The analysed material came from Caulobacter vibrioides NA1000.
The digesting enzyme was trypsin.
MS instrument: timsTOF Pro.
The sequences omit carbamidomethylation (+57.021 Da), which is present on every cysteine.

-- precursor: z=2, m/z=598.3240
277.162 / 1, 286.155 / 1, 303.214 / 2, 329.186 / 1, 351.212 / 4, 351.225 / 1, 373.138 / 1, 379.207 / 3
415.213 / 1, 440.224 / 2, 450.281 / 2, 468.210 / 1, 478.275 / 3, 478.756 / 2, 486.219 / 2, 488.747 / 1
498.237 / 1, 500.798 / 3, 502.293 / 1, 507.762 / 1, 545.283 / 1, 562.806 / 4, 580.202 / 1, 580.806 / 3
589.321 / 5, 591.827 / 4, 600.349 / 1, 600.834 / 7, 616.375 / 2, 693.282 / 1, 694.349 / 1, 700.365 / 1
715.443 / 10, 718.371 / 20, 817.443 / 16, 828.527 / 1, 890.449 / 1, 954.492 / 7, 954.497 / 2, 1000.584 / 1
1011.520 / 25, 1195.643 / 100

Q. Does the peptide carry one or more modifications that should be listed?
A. Yes: deamidation on Q6.

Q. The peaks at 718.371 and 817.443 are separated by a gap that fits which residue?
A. The spacing comes out at 99.072. That corresponds to valine (V), residue mass 99.068.

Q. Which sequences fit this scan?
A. ALGHVQ[Deamidated]SVVER (0.99)

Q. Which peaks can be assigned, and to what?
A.
351.212  a4
379.207  b4
450.281  a5
478.275  b5
502.293  y4
562.806  y10++
694.349  b7
700.365  y6-H2O
718.371  y6
817.443  y7
954.497  y8
1011.520  y9
1195.643  parent

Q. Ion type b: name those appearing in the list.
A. b4, b5 and b7.

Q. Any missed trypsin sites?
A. None present.

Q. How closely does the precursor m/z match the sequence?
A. Compared with the calculated m/z (598.3251), the error amounts to -1.9 ppm.

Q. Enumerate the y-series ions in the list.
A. y4, y6, y7, y8, y9 and y10.